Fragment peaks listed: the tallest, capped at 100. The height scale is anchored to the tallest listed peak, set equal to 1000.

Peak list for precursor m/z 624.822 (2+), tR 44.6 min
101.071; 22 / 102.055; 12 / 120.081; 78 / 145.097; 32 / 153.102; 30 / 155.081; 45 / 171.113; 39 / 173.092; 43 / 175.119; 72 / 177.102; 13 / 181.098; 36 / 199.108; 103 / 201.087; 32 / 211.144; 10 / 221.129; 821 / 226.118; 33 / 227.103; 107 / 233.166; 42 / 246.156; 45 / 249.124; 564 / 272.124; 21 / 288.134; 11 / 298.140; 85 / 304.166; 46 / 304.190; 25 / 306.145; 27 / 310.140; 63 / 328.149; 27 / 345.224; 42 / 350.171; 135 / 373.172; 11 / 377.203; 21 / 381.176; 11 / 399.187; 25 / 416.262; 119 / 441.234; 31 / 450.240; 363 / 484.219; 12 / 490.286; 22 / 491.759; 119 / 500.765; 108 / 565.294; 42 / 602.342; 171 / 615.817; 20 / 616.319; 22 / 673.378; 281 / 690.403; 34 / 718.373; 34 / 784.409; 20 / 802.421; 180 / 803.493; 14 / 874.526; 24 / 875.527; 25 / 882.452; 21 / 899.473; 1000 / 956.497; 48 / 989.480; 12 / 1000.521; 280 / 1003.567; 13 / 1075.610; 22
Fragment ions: 175.119 [y1] | 246.156 [y2] | 345.224 [y3] | 416.262 [y4] | 602.342 [y5] | 673.378 [y6] | 802.421 [y7] | 899.473 [y8] | 450.240 [y8^2] | 1000.521 [y9] | 500.765 [y9^2] | 249.124 [b2] | 350.171 [b3] | 784.409 [y7-H2O] | 882.452 [y8-NH3] | 441.234 [y8-H2O^2] | 491.759 [y9-H2O^2] | 565.294 [y10-H2O^2] | 221.129 [a2] | 615.817 [parent-H2O^2] | 171.113 [internal-AV] | 181.098 [internal-TP-H2O] | 199.108 [internal-TP] | 201.087 [internal-EA] | 227.103 [internal-PE] | 298.140 [internal-PEA] | 310.140 [internal-TPE-H2O] | 328.149 [internal-TPE] | 399.187 [internal-TPEA] | 484.219 [internal-PEAW] | 102.055 [imm. E] | 120.081 [imm. F] | 616.319 [parent-H2O^2 M+1]
Proposed peptides:
* TFTPEAWAVAR (99%)
Mods: none
Elemental formula: C58H85N15O16
Monoisotopic mass: 1247.6299 Da
Species: Synechocystis sp.
Residues the ladder does not order: T1-F2
Probably mixed in: ATAEALSILTEK (2+), giving 173.092 [b2] | 373.172 [b4] | 377.203 [y3] | 490.286 [y4] | 690.403 [y6] | 803.493 [y7] | 874.526 [y8] | 1003.567 [y9]

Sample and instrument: The sample was obtained from Synechocystis sp. PCC 6803 substr. GT-I. The study asks why oscillating transcription under day-night cycles does not translate into oscillating protein levels in cyanobacteria. Synechocystis sp. PCC 6803 was grown in a turbidostat photobioreactor under an artificial sinusoidal day-night light regime and sampled at five diurnal time points in duplicate. The runs are the shotgun proteomics layer of a transcriptome, translatome and proteome comparison. Experimental condition: strain: PCC 6803 substrain GT-I; material: cells; medium: BG-11; setting: turbidostat photobioreactor, artificial day-night light regime, 7% CO2. Protein cleavage by trypsin. Spectra were acquired by HCD fragmentation; the instrument was Q Exactive HF.